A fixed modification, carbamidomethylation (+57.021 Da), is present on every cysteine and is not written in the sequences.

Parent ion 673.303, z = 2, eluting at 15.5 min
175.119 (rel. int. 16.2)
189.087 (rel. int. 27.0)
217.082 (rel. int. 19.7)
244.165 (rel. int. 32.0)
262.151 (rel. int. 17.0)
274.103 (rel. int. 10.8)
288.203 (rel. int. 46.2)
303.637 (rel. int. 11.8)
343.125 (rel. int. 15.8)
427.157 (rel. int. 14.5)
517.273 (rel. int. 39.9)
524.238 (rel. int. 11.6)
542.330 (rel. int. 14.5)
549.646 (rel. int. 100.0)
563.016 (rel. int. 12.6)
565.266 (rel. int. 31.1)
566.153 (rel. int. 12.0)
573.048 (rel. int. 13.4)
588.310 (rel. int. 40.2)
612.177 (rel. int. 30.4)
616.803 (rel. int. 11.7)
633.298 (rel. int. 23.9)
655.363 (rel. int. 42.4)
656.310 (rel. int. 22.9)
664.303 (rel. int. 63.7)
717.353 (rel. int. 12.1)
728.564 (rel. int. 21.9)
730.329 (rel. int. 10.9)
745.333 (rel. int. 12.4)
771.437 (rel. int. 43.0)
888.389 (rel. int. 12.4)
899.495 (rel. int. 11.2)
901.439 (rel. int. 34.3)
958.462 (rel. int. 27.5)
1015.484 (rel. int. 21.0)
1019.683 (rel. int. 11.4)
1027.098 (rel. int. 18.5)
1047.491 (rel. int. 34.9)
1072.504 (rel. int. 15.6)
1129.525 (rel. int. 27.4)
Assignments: 175.119 y1 +R, 288.203 y2 +L, 517.273 y5 +GGD, 588.310 y6 +A, 717.353 y7 +E, 901.439 y9 +PS, 958.462 y10 +G, 1015.484 y11 +G, 1072.504 y12 +G, 1129.525 y13 +G, 565.266 y13^2+, 217.082 b2 +SE, 274.103 b3 +G, 427.157 b6-H2O, 189.087 a2, 664.303 parent-H2O^2+
Sequence: SEGGGGPSEAGGDLR (confident)
Modifications: none; Monoisotopic mass: 1344.5906 Da; Cleavages seen: 10 of 14; Residues whose order the peaks leave open: S1-E2, P7-S8, G11-D13

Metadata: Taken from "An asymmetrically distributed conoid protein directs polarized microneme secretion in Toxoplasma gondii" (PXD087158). Sample: Toxoplasma gondii ME49. The sample: extract: streptavidin enrichment of biotinylated proteins, in-gel tryptic digest. Enzyme: trypsin.